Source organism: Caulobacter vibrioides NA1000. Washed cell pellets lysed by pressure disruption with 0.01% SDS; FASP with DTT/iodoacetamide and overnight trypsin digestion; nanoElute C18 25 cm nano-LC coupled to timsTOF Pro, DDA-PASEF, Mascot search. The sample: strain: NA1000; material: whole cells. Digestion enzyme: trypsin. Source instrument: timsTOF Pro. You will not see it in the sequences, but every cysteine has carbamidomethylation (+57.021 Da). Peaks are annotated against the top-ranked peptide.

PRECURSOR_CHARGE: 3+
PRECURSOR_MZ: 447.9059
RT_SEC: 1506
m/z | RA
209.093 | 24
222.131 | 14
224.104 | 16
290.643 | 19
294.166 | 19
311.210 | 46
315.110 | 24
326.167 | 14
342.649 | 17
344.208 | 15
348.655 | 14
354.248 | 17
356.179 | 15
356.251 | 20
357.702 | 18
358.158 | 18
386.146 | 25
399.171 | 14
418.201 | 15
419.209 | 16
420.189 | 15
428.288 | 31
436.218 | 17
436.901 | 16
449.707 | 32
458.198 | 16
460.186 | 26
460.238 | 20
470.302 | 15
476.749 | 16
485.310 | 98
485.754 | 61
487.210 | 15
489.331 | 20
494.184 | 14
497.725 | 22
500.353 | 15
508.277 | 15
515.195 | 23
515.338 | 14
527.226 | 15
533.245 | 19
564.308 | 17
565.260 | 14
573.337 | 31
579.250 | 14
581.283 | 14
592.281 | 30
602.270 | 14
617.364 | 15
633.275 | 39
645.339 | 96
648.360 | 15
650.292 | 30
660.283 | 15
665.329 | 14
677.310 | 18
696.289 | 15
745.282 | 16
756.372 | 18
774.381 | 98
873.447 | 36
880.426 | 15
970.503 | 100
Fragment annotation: 315.110 [internal-CGP]; 344.208 [a3+]; 386.146 [internal-CGPA]; 428.288 [y4+]; 476.749 [y9-H2O++]; 485.310 [y5+]; 485.754 [y9++]; 497.725 [b9-NH3++]; 533.245 [b10-NH3++]; 645.339 [y6+]; 756.372 [y7-H2O+]; 774.381 [y7+]; 873.447 [y8+]; 970.503 [y9+]
Top hit: WGKPVECGPALK
Probability: 99%
Modifications: only the fixed ones; Monoisotopic mass: 1340.6911 Da; Precursor error: +3.6 ppm; Bonds covered: 6 of 11; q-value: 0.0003; Protein: Ferritin-like superfamily protein (CCNA_03593, A0A0H3CDI1); Protein's organism: Caulobacter vibrioides; Stretches of unproven order: W1-K3, P9-K12